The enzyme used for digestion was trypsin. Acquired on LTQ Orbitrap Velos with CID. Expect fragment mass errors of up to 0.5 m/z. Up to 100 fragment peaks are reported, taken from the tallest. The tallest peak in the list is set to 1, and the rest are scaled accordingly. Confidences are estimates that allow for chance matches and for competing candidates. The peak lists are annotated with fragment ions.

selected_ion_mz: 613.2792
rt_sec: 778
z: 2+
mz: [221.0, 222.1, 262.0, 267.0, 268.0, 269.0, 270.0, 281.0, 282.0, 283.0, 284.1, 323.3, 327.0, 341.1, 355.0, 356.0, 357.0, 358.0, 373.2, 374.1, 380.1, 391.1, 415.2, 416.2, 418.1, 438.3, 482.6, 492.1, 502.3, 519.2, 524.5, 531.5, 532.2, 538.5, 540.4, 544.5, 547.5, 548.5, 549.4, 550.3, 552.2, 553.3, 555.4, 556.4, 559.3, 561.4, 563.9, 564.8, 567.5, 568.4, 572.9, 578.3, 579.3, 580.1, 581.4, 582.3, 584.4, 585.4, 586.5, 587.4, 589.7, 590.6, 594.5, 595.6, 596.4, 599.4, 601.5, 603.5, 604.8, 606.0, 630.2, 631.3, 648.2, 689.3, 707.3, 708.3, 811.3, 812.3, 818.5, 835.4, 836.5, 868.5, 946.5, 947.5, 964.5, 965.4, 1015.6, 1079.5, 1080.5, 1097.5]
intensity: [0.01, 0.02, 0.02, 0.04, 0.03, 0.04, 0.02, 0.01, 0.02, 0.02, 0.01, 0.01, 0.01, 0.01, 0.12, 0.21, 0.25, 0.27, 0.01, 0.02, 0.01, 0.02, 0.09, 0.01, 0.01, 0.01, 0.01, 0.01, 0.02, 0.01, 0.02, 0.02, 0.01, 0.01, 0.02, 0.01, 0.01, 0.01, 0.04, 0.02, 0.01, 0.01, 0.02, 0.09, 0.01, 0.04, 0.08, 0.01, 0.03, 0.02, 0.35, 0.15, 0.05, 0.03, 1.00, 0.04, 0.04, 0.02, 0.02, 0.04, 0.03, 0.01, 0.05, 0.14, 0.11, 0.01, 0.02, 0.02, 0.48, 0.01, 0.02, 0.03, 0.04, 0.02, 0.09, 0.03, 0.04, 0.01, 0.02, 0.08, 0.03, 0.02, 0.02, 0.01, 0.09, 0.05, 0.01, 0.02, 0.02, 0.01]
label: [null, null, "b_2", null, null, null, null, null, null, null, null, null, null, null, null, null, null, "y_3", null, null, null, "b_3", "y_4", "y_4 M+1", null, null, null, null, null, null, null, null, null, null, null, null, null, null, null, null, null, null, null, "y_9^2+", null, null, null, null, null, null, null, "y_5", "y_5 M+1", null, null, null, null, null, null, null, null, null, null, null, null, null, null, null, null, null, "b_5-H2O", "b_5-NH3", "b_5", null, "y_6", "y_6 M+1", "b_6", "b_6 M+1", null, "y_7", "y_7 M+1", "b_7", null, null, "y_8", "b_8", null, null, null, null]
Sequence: NM(ox)EKEYGPNK
Certainty: 99%
Theoretical neutral mass: 1224.5445 Da
Explained intensity: 24%
Bonds covered: 8 of 9
Neutral mass: 1224.544 Da